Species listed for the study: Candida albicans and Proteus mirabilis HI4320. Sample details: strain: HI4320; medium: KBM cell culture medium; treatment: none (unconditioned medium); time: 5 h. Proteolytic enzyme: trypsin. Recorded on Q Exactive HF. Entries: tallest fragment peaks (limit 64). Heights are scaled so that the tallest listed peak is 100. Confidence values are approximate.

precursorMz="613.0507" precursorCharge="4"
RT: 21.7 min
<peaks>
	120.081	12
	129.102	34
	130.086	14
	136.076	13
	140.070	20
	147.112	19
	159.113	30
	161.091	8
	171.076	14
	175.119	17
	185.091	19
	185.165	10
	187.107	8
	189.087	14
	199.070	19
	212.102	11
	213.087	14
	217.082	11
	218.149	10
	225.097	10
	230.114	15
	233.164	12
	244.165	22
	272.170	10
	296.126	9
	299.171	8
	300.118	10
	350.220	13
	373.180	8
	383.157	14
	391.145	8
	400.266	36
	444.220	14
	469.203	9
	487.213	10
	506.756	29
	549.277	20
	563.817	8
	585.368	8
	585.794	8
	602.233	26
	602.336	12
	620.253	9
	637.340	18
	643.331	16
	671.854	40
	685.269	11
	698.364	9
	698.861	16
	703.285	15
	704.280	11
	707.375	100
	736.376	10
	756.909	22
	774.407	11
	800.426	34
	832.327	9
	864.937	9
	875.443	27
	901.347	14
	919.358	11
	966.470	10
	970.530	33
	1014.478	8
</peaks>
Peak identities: y1 +K 147.112, y2 +P 244.165, y3 +R 400.266, y7 774.407, y9 +PV 970.530, y10^2+ +R 563.817, y12^2+ +SE 671.854, y13^2+ +A 707.375, y14^2+ +V 756.909, y15^2+ +S 800.426, y16^2+ +E 864.937, b2 +QT 230.114, b6 620.253, y1-H2O 129.102, y1-NH3 130.086, y13-H2O^2+ 698.364, y13-NH3^2+ 698.861, b2-H2O 212.102, b2-NH3 213.087, b5-H2O 487.213, b6-H2O 602.233, b7-H2O 703.285, b7-NH3 704.280, b8-H2O 832.327, b9-H2O 919.358, int SV-CO 159.113, int TS-CO 161.091, int TS-H2O 171.076, int SV 187.107, int TS 189.087, int DT-H2O 199.070, int DT 217.082, int SER 373.180, int TSSD 391.145, int ASER 444.220
Match: QTTSSDTESVASERPVTASDRPK
Estimated confidence: 99%
Chemical formula: C98H165N31O42
Error: +0.3 ppm
Intensity explained: 63%
Bonds covered: 13 of 22
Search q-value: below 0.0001
Observed mass: 2448.174 Da